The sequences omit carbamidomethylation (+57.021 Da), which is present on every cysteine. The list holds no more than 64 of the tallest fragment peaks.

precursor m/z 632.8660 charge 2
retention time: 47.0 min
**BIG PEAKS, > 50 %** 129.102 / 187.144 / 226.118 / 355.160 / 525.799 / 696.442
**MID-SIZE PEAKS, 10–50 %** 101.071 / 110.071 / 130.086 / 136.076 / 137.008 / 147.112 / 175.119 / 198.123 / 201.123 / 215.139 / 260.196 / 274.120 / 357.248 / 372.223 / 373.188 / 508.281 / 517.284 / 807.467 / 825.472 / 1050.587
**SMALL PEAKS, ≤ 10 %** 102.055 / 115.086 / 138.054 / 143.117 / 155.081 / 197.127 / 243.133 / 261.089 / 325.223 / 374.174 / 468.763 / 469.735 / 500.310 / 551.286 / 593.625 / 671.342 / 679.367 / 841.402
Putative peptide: TLPQEPVKPQK [high]
Theoretical neutral mass: 1263.7187 Da | Intensity explained: 72% | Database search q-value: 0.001 | Order taken from the database: T1-L2, P3-Q4, P6-V7, P9-Q10
Identified fragments: 101.071 -> Imm-Q | 102.055 -> Imm-E | 129.102 -> y1-H2O | 130.086 -> y1-NH3 | 147.112 -> y1 | 187.144 -> a2 | 197.127 -> b2-H2O | 198.123 -> int PQ-CO | 215.139 -> b2 | 226.118 -> int PQ | 325.223 -> int PVK | 355.160 -> int PQE | 372.223 -> y3 | 468.763 -> y8-NH3(2+) | 500.310 -> y4 | 517.284 -> y9-NH3(2+) | 525.799 -> y9(2+) | 551.286 -> b5-H2O | 696.442 -> y6 | 807.467 -> y7-H2O | 825.472 -> y7 | 1050.587 -> y9

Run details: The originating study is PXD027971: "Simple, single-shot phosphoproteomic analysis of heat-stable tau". Species listed for the study: Macaca mulatta and Rattus norvegicus. Experimental condition: material: dorsolateral prefrontal cortex; time: 25.3 years of age; age group: aged; extract: heat-stable fraction, total lysate (unenriched). Peptides were generated by digestion with trypsin. The measurements were made on Q Exactive.